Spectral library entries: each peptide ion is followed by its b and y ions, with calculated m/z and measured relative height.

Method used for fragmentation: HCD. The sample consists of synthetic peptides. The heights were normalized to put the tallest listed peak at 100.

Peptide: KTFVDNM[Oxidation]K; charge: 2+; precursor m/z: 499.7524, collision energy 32
[870.403,58] [y7]
[852.392,16] [b7]
[769.355,49] [y6]
[705.357,54] [b6]
[622.286,32] [y5]
[591.314,11] [b5]
[523.218,11] [y4]
[408.191,20] [y3]
[230.150,24] [b2]
[147.113,100] [y1]

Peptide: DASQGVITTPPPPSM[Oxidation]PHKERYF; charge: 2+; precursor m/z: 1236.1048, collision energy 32
[1598.778,18] [y13]
[1501.726,7] [y12]
[1404.673,7] [y11]
[1307.620,5] [y10]
[976.500,25] [y7]
[873.431,5] [b9]
[850.417,8] [y14 2+]
[799.893,100] [y13 2+]
[772.384,8] [b8]
[751.366,28] [y12 2+]
[702.840,32] [y11 2+]
[671.336,25] [b7]
[614.293,10] [y4]
[558.252,57] [b6]
[485.251,11] [y3]
[459.183,37] [b5]
[402.162,10] [b4]
[274.103,4] [b3]
[187.071,5] [b2]

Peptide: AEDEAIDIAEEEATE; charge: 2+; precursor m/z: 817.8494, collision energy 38
[857.389,9] [b8]
[744.305,13] [b7]
[516.194,27] [b5]
[445.157,22] [b4]
[316.114,100] [b3]
[249.108,59] [y2]
[201.087,96] [b2]
[148.060,89] [y1]

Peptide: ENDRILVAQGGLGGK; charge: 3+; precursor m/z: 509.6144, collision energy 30
[911.495,22] [b8]
[840.457,43] [b7]
[786.447,28] [y9]
[741.389,76] [b6]
[699.397,7] [y14 2+]
[687.378,82] [y8]
[642.375,9] [y13 2+]
[628.305,32] [b5]
[616.341,41] [y7]
[584.862,1] [y12 2+]
[548.791,1] [b10 2+]
[515.221,12] [b4]
[488.283,100] [y6]
[456.251,3] [b8 2+]
[431.261,13] [y5]
[420.732,5] [b7 2+]
[393.727,1] [y9 2+]
[374.240,9] [y4]
[371.198,10] [b6 2+]
[344.193,5] [y8 2+]
[314.656,4] [b5 2+]
[308.674,6] [y7 2+]
[261.156,30] [y3]
[244.093,1] [b2]
[216.134,1] [y5 2+]
[204.134,9] [y2]
[147.113,6] [y1]
[131.081,1] [y3 2+]

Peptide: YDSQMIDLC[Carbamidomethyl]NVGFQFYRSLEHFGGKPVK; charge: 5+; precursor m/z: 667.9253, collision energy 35
[1105.579,14] [y19 2+]
[1048.557,10] [y18 2+]
[999.023,73] [y17 2+]
[998.542,11] [y9]
[970.513,17] [y16 2+]
[896.978,28] [y15 2+]
[869.499,26] [y8]
[853.340,30] [b7]
[832.949,29] [y14 2+]
[828.427,33] [y21 3+]
[759.415,17] [y13 2+]
[738.313,10] [b6]
[732.440,51] [y7]
[677.883,9] [y12 2+]
[666.351,34] [y17 3+]
[647.344,8] [y16 3+]
[625.229,49] [b5]
[585.372,53] [y6]
[528.350,7] [y5]
[499.775,7] [y9 2+]
[494.188,35] [b4]
[471.329,8] [y4]
[435.253,22] [y8 2+]
[366.130,16] [b3]
[343.234,100] [y3]
[279.098,59] [b2]
[246.181,15] [y2]
[147.113,61] [y1]

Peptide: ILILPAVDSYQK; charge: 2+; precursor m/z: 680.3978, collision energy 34
[1246.704,1] [y11]
[1133.620,9] [y10]
[1020.536,12] [y9]
[907.452,64] [y8]
[810.399,5] [y7]
[739.362,6] [y6]
[640.294,7] [y5]
[525.267,10] [y4]
[510.772,3] [y9 2+]
[454.230,21] [y8 2+]
[453.344,2] [b4]
[438.235,4] [y3]
[340.259,43] [b3]
[275.171,2] [y2]
[227.175,100] [b2]
[147.113,4] [y1]

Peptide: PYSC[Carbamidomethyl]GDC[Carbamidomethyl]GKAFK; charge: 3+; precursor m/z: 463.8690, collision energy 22
[1129.476,1] [y10]
[1042.444,1] [y9]
[1025.381,1] [b9]
[897.287,1] [b8]
[882.414,4] [y8]
[840.265,1] [b7]
[825.392,1] [y7]
[710.365,5] [y6]
[680.234,9] [b6]
[646.774,51] [y11 2+]
[622.247,4] [b11 2+]
[565.242,100] [y10 2+]
[550.335,6] [y5]
[548.713,5] [b10 2+]
[521.726,13] [y9 2+]
[508.186,3] [b4]
[493.313,1] [y4]
[441.711,4] [y8 2+]
[413.200,1] [y7 2+]
[365.218,5] [y3]
[355.686,27] [y6 2+]
[348.155,4] [b3]
[294.181,3] [y2]
[275.671,2] [y5 2+]
[261.123,20] [b2]
[247.160,1] [y4 2+]
[147.113,8] [y1]

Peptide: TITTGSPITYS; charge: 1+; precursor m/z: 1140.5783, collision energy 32
[658.341,15] [b7]
[580.298,100] [y5]
[561.288,18] [b6]
[370.161,28] [y3]
[316.187,18] [b3]
[269.113,10] [y2]
[215.139,32] [b2]

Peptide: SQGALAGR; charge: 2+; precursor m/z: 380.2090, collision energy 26
[672.379,1] [y7]
[544.320,100] [y6]
[487.299,9] [y5]
[416.262,19] [y4]
[344.156,1] [b4]
[336.693,4] [y7 2+]
[303.178,13] [y3]
[273.119,6] [b3]
[232.140,4] [y2]
[216.098,22] [b2]
[208.634,1] [y4 2+]
[175.119,6] [y1]

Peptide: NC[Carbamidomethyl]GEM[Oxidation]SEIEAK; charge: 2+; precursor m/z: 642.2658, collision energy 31
[1009.451,95] [y9]
[952.429,26] [y8]
[823.387,41] [y7]
[676.351,73] [y6]
[589.319,17] [y5]
[585.244,44] [y10 2+]
[461.145,11] [b4]
[460.277,41] [y4]
[347.193,67] [y3]
[332.102,24] [b3]
[275.081,95] [b2]
[218.150,100] [y2]
[147.113,65] [y1]

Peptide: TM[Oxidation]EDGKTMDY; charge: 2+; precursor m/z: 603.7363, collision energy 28
[1105.418,6] [y9]
[1025.391,18] [b9]
[958.382,100] [y8]
[910.365,15] [b8]
[829.340,41] [y7]
[779.324,8] [b7]
[714.313,27] [y6]
[678.276,7] [b6]
[657.291,5] [y5]
[553.212,26] [y9 2+]
[529.196,5] [y4]
[513.199,35] [b9 2+]
[493.160,10] [b4]
[455.686,2] [b8 2+]
[428.149,3] [y3]
[390.166,1] [b7 2+]
[378.133,16] [b3]
[297.108,40] [y2]
[249.090,71] [b2]
[182.081,34] [y1]

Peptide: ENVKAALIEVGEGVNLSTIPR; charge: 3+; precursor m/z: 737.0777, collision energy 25
[1253.674,26] [b12]
[1142.616,39] [y11]
[1085.595,20] [y10]
[1067.609,28] [b10]
[968.541,51] [b9]
[956.552,58] [y9]
[899.531,17] [y8]
[839.499,23] [b8]
[818.949,30] [b16 2+]
[800.462,80] [y7]
[762.407,14] [b15 2+]
[726.414,26] [b7]
[705.385,17] [b14 2+]
[686.420,27] [y6]
[655.851,32] [b13 2+]
[627.340,50] [b12 2+]
[621.346,11] [y12 2+]
[613.330,17] [b6]
[573.336,66] [y5]
[571.812,12] [y11 2+]
[562.819,23] [b11 2+]
[534.308,10] [b10 2+]
[486.303,22] [y4]
[484.774,41] [b9 2+]
[385.256,27] [y3]
[343.161,10] [b3]
[272.172,100] [y2]
[244.093,17] [b2]
[175.119,8] [y1]

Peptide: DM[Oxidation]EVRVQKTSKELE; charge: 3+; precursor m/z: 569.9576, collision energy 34
[874.409,9] [b7]
[834.457,18] [y7]
[780.906,9] [b13 2+]
[746.350,7] [b6]
[723.402,82] [y12 2+]
[706.362,32] [y6]
[659.843,5] [b11 2+]
[658.880,43] [y11 2+]
[647.282,7] [b5]
[609.346,24] [y10 2+]
[605.314,19] [y5]
[552.279,13] [b9 2+]
[531.295,8] [y9 2+]
[518.282,6] [y4]
[417.732,8] [y7 2+]
[392.112,13] [b3]
[390.187,3] [y3]
[373.679,3] [b6 2+]
[324.145,10] [b5 2+]
[263.070,35] [b2]
[261.145,30] [y2]
[148.060,100] [y1]

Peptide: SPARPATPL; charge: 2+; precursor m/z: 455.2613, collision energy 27
[822.483,1] [y8]
[725.430,10] [y7]
[681.368,95] [b7]
[654.393,4] [y6]
[580.320,7] [b6]
[509.283,1] [b5]
[498.292,2] [y5]
[412.230,8] [b4]
[411.745,8] [y8 2+]
[389.714,7] [b8 2+]
[341.188,5] [b7 2+]
[330.202,3] [y3]
[290.664,1] [b6 2+]
[256.129,1] [b3]
[255.145,1] [b5 2+]
[229.155,100] [y2]
[185.092,4] [b2]
[132.102,1] [y1]